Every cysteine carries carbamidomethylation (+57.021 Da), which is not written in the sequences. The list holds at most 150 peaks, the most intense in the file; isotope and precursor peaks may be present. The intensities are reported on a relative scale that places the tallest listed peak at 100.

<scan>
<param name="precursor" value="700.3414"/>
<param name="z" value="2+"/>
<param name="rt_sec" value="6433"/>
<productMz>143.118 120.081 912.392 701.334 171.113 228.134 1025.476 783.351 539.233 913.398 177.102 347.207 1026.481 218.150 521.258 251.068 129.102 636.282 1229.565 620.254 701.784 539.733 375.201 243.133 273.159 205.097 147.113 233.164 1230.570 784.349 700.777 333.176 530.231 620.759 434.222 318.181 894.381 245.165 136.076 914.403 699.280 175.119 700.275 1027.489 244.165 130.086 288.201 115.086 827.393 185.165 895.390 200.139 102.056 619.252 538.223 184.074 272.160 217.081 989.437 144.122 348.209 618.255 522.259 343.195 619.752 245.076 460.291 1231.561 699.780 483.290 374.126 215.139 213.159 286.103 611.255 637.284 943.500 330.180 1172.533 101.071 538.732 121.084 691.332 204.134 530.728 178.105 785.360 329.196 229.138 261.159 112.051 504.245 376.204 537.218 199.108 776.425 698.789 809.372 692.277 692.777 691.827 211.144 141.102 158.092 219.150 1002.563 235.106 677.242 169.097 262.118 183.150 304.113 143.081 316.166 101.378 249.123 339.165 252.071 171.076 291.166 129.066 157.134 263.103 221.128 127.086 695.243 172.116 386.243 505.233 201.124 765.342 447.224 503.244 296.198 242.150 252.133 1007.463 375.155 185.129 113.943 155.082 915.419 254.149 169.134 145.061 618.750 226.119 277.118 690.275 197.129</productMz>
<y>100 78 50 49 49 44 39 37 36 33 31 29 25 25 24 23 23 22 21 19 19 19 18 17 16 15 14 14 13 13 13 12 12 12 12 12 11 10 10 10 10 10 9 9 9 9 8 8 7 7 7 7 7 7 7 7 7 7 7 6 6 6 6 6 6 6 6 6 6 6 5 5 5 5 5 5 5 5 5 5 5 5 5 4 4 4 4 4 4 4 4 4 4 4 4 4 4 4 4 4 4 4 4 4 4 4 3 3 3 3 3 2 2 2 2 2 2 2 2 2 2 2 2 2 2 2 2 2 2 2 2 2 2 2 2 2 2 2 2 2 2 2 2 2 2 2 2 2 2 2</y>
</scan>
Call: GIGFIEFDSTDAK
Certainty: 99%
Modified residues: none
Molecular formula: C63H94N14O22
Share of listed intensity explained: 62%
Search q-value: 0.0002
Protein: RRM domain-containing protein (D9Q98_001302, A0A9D4TZV7)
Position in protein: 388-400
Measured neutral mass: 1398.668 Da
Order not shown by the fragments: G1-I2
Fragment annotation: 143.118 a2, 120.081 imm. F, 912.392 y8, 171.113 b2, 228.134 b3, 1025.476 y9, 783.351 y7, 913.398 y8 13C, 177.102 internal-GF-CO, 347.207 a4, 1026.481 y9 13C, 218.150 y2, 521.258 y5, 129.102 y1-H2O, 636.282 y6, 1229.565 y11, 375.201 b4, 243.133 internal-IE, 205.097 internal-GF, 147.113 y1, 233.164 internal-FI-CO, 1230.570 y11 13C, 784.349 y7 13C, 333.176 y3, 434.222 y4, 318.181 internal-IGF, 894.381 y8-H2O, 914.403 y8 13C2, 1027.489 y9 13C2, 130.086 y1-NH3, 895.390 y8-H2O 13C, 200.139 a3, 102.056 imm. E, 619.252 y6-NH3, 217.081 internal-TD, 144.122 a2 13C, 348.209 a4 13C, 522.259 y5 13C, 215.139 internal-IE-CO, 286.103 internal-DST-H2O, 637.284 y6 13C, 121.084 imm. F 13C, 691.332 parent-H2O(2+), 178.105 internal-GF-CO 13C, 785.360 y7 13C2, 229.138 b3 13C, 261.159 internal-FI, 376.204 b4 13C, 235.106 internal-FD-CO, 304.113 internal-DST, 249.123 internal-EF-CO, 263.103 internal-FD, 172.116 b2 13C, 201.124 y2-NH3, 765.342 y7-H2O, 447.224 internal-GFIE, 503.244 y5-H2O, 1007.463 y9-H2O, 277.118 internal-EF

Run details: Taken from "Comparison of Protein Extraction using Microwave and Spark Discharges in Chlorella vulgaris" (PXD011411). The sample under study is from Chlorella vulgaris. Recorded for this sample: material: whole cells; treatment: spark discharge; extract: pellet; time: directly processed. Protease for the digest: trypsin. Note that the data were acquired on Q Exactive with HCD fragmentation.